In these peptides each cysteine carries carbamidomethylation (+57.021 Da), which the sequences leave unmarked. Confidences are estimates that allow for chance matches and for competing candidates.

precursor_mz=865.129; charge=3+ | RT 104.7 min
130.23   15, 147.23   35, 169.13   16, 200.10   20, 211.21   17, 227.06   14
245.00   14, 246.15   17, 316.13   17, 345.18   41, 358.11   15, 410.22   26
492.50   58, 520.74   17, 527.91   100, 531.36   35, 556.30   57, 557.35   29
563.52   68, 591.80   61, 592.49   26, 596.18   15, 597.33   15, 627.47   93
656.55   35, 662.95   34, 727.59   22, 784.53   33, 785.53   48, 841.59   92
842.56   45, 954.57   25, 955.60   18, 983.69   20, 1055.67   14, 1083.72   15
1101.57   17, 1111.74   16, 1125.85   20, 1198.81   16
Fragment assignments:
- y1 +K, 147.23
- y2 +V, 246.15
- y3 +V, 345.18
- y4 +W, 531.36
- y6 +PV, 727.59
- y7 +G, 784.53
- y8 +G, 841.59
- y9 +L, 954.57
- y10 +E, 1083.72
- y11 +D, 1198.81
- b2 +[+43.0058]-GV, 200.10
- b4 +PI, 410.22
- b9++, 520.74
- b10 +A, 1111.74
- b10++, 556.30
- b11++ +A, 591.80
- b12++ +A, 627.47
- b13++ +A, 662.95
- y8 isotope, 842.56
- y9 isotope, 955.60
Call: [+43.0058]-GVPIFKPEEAAAAADELGGPVWVVK, moderate, 70%

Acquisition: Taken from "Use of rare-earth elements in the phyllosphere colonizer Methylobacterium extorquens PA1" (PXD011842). The specimen is from Methylorubrum extorquens PA1. The protease here was trypsin. Spectra from Orbitrap Fusion, fragmentation method HCD. Expect fragment mass errors of up to 0.5 m/z.